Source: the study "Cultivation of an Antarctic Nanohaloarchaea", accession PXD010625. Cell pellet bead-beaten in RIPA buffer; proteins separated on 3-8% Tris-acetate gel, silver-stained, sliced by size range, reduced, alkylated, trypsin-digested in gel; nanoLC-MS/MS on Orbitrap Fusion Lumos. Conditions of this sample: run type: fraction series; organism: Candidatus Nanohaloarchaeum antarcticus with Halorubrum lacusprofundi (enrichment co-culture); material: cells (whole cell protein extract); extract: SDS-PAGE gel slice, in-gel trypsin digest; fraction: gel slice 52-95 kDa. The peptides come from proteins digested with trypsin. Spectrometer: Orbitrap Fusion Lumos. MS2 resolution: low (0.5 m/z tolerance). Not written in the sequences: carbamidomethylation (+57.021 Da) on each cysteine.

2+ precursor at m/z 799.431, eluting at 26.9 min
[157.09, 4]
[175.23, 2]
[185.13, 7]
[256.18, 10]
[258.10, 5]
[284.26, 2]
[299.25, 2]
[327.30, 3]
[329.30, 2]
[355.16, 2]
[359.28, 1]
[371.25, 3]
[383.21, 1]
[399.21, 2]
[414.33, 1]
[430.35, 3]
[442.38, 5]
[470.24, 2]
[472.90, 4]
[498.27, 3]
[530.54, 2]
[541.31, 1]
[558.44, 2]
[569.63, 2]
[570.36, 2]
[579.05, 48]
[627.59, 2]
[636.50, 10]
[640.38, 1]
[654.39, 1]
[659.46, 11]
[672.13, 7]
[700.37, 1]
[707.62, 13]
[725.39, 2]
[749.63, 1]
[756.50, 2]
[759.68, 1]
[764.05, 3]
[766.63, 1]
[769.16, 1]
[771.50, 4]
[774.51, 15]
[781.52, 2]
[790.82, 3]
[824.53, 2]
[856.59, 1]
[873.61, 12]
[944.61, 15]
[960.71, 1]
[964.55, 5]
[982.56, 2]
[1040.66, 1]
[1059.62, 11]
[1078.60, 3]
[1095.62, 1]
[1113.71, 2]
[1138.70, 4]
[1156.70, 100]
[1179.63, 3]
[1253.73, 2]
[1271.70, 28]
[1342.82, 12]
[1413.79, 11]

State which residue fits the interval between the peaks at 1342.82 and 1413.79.
Here the gap is 70.97, a match for alanine (A) with its residue mass of 71.04.

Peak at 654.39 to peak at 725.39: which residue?
The residue mass of alanine (A) is 71.04, which matches the gap of 71.00.

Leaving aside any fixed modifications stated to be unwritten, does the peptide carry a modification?
None to report.

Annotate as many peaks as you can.
y3 +AIR 359.28 | y4 +A 430.35 | y5 +K 558.44 | y6 +T 659.46 | y7 +D 774.51 | y8 +V 873.61 | y9 +A 944.61 | y9^2 472.90 | y10 +D 1059.62 | y10^2 530.54 | y11 +P 1156.70 | y11^2 579.05 | y12 +D 1271.70 | y12^2 636.50 | y13 +A 1342.82 | y13^2 672.13 | y14 +A 1413.79 | y14^2 707.62 | y15^2 +L 764.05 | b2 +AL 185.13 | b3 +A 256.18 | b4 +A 327.30 | b5 +D 442.38 | b7 +PD 654.39 | b8 +A 725.39 | y11-H2O 1138.70 | y12-H2O 1253.73

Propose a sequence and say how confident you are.
ALAADPDAVDTKAAIR
Reliability: 99%
Other contenders: n/a

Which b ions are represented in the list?
b2, b3, b4, b5, b7 and b8.

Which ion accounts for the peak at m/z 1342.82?
For m/z 1342.82, the assignment is y13: the last 13 residues (ADPDAVDTKAAIR), charge 1+.

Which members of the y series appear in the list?
y3, y4, y5, y6, y7, y8, y9, y10, y11, y12, y13, y14 and y15.